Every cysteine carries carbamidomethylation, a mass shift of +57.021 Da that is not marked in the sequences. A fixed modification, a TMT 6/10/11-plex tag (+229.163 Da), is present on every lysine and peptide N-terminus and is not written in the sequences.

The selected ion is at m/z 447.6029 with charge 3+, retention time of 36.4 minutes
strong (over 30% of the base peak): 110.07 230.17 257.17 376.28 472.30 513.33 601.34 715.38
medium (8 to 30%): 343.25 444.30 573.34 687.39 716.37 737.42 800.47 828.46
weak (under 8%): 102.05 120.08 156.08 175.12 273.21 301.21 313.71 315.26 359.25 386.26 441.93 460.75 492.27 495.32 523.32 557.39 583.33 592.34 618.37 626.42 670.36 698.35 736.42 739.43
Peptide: LEENLHK, 99%
Molecular formula: C54[13C]8H103N13[15N]2O17
Theoretical neutral mass: 1339.7865 Da
Mass error: +0.2 ppm
Explained intensity: 88%
Backbone bonds with an ion: 6 of 6
Species: Felis catus
Residues the ladder does not order: none
Explained peaks: 376.28 is y1 | 513.33 is y2 | 257.17 is y2++ | 626.42 is y3 | 313.71 is y3++ | 343.25 is b1 | 472.30 is b2 | 601.34 is b3 | 715.38 is b4 | 828.46 is b5 | 359.25 is y1-NH3 | 495.32 is y2-H2O | 583.33 is b3-H2O | 698.35 is b4-NH3 | 315.26 is a1 | 444.30 is a2 | 573.34 is a3 | 687.39 is a4 | 800.47 is a5 | 441.93 is precursor-NH3+++ | 102.05 is imm. E | 110.07 is imm. H | 230.17 is intact tag

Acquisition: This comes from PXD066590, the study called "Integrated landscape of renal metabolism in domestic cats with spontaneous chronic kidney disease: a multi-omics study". Sample source (organism): Felis catus. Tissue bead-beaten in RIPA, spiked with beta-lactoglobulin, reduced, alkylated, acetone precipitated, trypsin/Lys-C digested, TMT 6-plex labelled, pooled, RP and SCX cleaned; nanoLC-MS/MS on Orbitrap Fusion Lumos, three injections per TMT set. Conditions of this sample: material: kidney cortex. Proteins were cut into peptides with trypsin. Analysis was carried out on Orbitrap Fusion Lumos.